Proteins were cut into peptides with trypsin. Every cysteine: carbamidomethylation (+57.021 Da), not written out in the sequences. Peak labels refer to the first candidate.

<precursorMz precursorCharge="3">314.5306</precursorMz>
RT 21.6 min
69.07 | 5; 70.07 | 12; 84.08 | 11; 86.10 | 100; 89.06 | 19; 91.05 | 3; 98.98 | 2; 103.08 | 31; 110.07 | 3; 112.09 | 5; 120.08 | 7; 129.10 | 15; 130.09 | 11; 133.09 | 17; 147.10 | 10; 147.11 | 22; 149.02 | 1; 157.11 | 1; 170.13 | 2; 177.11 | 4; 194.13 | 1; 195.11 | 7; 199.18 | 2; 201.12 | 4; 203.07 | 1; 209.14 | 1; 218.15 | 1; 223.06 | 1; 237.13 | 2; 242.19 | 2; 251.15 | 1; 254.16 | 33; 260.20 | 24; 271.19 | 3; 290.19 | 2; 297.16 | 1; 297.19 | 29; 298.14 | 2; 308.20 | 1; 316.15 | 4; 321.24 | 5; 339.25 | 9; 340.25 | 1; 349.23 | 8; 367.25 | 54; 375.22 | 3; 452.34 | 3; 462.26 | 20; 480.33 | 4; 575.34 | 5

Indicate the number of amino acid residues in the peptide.
Its length is 8 residues.

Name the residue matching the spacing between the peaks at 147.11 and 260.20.
The two peaks differ by 113.09; this matches leucine or isoleucine (L/I), residue mass 113.08.

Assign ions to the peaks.
imm P (70.07), imm K-NH3 (84.08), imm L/I (86.10), imm R-NH3 (112.09), y1-H2O (129.10), y1-NH3 (130.09), y1 (147.11), LS internal (201.12), SD internal (203.07), b2-NH3 (237.13), y2-H2O (242.19), b2 (254.16), y2 (260.20), LSD-H2O internal (298.14), LSD internal (316.15), a3 (339.25), b3-H2O (349.23), b3 (367.25), y3 (375.22), a4 (452.34), y4 (462.26), b4 (480.33), y5 (575.34)

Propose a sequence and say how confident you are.
- RPILSDIK [firm]